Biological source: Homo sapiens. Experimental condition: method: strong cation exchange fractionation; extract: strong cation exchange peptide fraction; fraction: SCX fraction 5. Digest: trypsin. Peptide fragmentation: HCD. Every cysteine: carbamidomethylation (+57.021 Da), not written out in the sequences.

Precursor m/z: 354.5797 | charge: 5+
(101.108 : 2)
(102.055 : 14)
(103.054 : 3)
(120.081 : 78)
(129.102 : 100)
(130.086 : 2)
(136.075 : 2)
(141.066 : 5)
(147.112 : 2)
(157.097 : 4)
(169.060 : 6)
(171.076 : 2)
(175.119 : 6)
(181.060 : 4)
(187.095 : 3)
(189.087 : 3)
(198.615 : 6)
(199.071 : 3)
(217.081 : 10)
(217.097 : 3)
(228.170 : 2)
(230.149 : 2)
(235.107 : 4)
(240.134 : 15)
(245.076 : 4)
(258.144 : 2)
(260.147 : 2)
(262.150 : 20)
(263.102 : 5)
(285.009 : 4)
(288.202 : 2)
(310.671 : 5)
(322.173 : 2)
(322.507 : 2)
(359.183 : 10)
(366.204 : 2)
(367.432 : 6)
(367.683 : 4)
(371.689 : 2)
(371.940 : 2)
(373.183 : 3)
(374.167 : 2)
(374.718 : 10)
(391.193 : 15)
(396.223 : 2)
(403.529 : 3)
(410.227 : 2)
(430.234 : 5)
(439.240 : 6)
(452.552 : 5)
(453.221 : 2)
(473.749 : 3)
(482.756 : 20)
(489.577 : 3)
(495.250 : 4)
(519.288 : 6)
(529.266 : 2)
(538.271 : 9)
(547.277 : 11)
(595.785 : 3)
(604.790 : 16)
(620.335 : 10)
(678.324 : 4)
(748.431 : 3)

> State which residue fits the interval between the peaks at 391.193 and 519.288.
With a residue mass of 128.095, lysine (K) matches the gap of 128.095.

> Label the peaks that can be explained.
* 101.11 = Imm-K
* 102.06 = a1
* 120.08 = Imm-F
* 129.10 = int(GV-CO)
* 157.10 = int(GV)
* 169.06 = b2-H2O
* 175.12 = y1
* 187.10 = y3-H2O 2+
* 189.09 = int(ES-CO)
* 198.62 = b4-H2O 2+
* 199.07 = int(ES-H2O)
* 217.08 = int(ES)
* 228.17 = int(VK)
* 230.15 = int(KT)
* 235.11 = int(FD-CO)
* 245.08 = int(DE)
* 258.14 = a3
* 260.15 = y4 2+
* 262.15 = y2
* 263.10 = int(FD)
* 310.67 = y5 2+
* 322.17 = y8 3+
* 322.51 = y8 3+ M+1
* 366.20 = y6-NH3 2+
* 373.18 = y3-H2O
* 374.17 = y3-NH3
* 374.72 = y6 2+
* 391.19 = y3
* 396.22 = b4-H2O
* 403.53 = y10 3+
* 430.23 = y7-H2O 2+
* 439.24 = y7 2+
* 452.55 = y11 3+
* 473.75 = y8-H2O 2+
* 482.76 = y8 2+
* 495.25 = y12 3+
* 519.29 = y4
* 538.27 = y9-H2O 2+
* 547.28 = y9 2+
* 595.79 = y10-H2O 2+
* 604.79 = y10 2+
* 620.34 = y5
* 678.32 = y11 2+
* 748.43 = y6

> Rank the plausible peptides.
EGVKFDESEKTKESR
Reliability: very strong, 99%
Next best: -

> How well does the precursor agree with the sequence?
Calculation gives m/z 354.5801, hence an error of -1.0 ppm.